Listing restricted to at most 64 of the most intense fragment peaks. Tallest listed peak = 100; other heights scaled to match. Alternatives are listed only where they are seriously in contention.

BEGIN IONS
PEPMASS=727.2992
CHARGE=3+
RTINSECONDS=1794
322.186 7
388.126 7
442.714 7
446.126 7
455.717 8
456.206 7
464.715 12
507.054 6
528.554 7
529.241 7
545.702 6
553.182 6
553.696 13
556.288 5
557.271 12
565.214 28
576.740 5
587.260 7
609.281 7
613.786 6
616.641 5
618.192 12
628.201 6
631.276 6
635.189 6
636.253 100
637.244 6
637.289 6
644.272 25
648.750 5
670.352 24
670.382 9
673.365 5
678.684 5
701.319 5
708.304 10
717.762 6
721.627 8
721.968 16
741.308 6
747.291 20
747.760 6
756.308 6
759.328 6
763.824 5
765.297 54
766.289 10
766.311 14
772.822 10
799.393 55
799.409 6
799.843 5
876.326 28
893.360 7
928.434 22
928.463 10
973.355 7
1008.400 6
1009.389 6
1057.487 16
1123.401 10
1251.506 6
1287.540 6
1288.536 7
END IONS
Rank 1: GIRDDIEEEDDQEAY[Phospho]FR
Est. probability: 0.99
Modifications: phosphorylation on Y15
Monoisotopic mass: 2178.8743 Da
Precursor mass error: +0.7 ppm
From protein: ATP-dependent RNA helicase DDX42 (DDX42, Q86XP3)
Protein positions: 146-162
Observed mass: 2178.876 Da
Order taken from the database: G1-D5, F16-R17
Matched peaks: 322.186 -> y2; 455.717 -> b8-H2O++; 456.206 -> b8-NH3++; 464.715 -> b8++; 529.241 -> b9++; 553.696 -> y8-NH3++; 557.271 -> b5; 565.214 -> y3; 636.253 -> y4; 644.272 -> b11++; 670.352 -> b6; 708.304 -> b12++; 721.627 -> p-NH3+++; 721.968 -> p-NH3+++ 13C; 747.291 -> y5-H2O; 763.824 -> b13-H2O++; 765.297 -> y5; 772.822 -> b13++; 799.393 -> b7; 876.326 -> y6-NH3; 893.360 -> y6; 928.434 -> b8; 1008.400 -> y7; 1057.487 -> b9; 1123.401 -> y8; 1287.540 -> b11; 1288.536 -> b11 13C

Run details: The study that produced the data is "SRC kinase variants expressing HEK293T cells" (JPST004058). The sample is from Homo sapiens. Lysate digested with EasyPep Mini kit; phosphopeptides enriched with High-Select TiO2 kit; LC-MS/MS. Conditions of this sample: strain: HEK293T; material: cell lysate; extract: TiO2 phosphopeptide enrichment. The peptides come from proteins digested with trypsin.